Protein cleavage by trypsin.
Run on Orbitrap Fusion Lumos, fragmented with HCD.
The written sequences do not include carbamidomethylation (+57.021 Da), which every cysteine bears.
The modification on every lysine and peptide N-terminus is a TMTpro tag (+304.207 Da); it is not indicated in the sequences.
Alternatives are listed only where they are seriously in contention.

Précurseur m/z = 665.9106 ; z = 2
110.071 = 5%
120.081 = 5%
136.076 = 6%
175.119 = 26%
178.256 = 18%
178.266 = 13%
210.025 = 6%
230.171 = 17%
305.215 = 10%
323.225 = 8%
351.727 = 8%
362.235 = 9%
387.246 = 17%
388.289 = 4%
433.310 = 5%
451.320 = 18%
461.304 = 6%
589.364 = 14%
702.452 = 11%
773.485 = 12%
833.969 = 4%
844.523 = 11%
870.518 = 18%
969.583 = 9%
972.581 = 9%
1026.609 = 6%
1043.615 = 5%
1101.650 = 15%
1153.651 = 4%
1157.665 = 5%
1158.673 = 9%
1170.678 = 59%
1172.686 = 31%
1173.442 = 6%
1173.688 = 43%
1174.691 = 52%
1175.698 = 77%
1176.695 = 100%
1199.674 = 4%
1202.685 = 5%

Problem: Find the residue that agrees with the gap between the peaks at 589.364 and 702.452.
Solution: Observed 113.088, residue mass 113.084, matched to leucine or isoleucine (L/I).

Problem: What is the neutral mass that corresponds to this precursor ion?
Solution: Take the m/z, subtract 1.00728, multiply what remains by 2, and you get 1329.807 Da.

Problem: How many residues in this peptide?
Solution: 11 residues in total.

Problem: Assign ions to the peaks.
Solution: 175.119: y1 +R, 870.518: y9, 969.583: y10 +V, 362.235: b1 +G, 461.304: b2 +V, 589.364: b4 +GA, 702.452: b5 +L, 773.485: b6 +A, 844.523: b7 +A, 972.581: b8 +Q, 1043.615: b9 +A, 433.310: a2, 305.215: whole tag

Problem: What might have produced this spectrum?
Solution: GVGALAAQALR
Chance of being right: 99%

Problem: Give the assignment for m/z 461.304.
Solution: At m/z 461.304 the ion is b2, which denotes the first 2 residues (GV), charge 1+.

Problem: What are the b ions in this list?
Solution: b1, b2, b4, b5, b6, b7, b8 and b9.